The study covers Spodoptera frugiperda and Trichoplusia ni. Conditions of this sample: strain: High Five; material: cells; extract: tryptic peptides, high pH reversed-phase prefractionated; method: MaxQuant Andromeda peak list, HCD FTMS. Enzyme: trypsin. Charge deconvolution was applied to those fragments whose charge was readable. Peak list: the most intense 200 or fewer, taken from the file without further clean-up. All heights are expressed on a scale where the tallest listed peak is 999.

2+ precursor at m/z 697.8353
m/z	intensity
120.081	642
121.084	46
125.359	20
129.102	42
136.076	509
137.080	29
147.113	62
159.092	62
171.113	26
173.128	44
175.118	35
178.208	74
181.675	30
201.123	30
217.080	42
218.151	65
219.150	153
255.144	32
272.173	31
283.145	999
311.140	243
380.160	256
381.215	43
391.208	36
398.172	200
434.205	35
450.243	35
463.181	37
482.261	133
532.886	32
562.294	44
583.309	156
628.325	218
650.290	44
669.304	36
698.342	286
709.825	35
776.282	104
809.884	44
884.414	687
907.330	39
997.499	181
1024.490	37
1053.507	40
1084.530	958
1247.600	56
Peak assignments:
120.081 → imm. F
121.084 → imm. F M+1
129.102 → y1-H2O
136.076 → imm. Y
137.080 → imm. Y M+1
147.113 → y1
159.092 → imm. W
201.123 → y2-NH3
218.151 → y2
283.145 → a2
311.140 → b2
380.160 → b3-H2O
381.215 → y3
398.172 → b3
434.205 → y7-NH3^2
482.261 → y4
583.309 → y5
884.414 → y7
997.499 → y8
1084.530 → y9
1247.600 → y10
Ranked matches:
1. FYSLWDTTYAK - 99%
Modified residues: none
Elemental formula: C68H91N13O19
Share of listed intensity explained: 78%
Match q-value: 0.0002